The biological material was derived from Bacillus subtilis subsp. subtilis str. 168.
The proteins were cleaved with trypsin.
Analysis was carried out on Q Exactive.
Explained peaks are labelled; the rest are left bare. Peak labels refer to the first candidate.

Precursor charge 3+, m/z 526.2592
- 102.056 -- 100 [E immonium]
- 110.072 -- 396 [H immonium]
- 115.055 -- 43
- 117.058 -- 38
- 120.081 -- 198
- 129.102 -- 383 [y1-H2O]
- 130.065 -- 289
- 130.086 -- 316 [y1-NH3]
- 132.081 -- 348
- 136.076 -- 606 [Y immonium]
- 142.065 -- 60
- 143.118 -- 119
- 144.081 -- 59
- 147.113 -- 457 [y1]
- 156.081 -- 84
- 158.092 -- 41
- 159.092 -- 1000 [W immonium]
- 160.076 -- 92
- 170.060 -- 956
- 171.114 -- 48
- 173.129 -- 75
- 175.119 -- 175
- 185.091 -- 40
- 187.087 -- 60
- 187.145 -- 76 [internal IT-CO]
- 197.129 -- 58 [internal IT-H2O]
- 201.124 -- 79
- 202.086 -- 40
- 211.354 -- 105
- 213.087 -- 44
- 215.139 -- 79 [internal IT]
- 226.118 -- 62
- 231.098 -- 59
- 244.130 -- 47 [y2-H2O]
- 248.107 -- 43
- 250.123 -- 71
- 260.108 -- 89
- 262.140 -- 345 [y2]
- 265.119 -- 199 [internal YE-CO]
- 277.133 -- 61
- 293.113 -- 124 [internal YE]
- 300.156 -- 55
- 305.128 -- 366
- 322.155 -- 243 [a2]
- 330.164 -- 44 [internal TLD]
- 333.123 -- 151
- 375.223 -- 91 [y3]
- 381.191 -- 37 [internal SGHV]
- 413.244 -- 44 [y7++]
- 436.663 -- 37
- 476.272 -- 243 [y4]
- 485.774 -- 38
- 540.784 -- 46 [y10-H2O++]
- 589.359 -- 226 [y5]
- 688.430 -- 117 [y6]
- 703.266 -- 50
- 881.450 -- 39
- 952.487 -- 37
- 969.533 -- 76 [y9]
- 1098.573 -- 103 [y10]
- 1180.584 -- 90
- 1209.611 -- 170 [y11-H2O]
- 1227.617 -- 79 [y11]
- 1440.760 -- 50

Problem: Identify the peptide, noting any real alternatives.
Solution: WYEESGHVITLDK
P(correct): 99%

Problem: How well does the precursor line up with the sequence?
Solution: With a calculated m/z of 526.2596, the error comes to -0.7 ppm.

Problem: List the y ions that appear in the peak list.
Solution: y1, y2, y3, y4, y5, y6, y7, y9, y10 and y11.

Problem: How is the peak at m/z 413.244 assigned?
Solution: The peak at m/z 413.244 is assigned to y7++, which represents the last 7 residues (HVITLDK), charge 2+.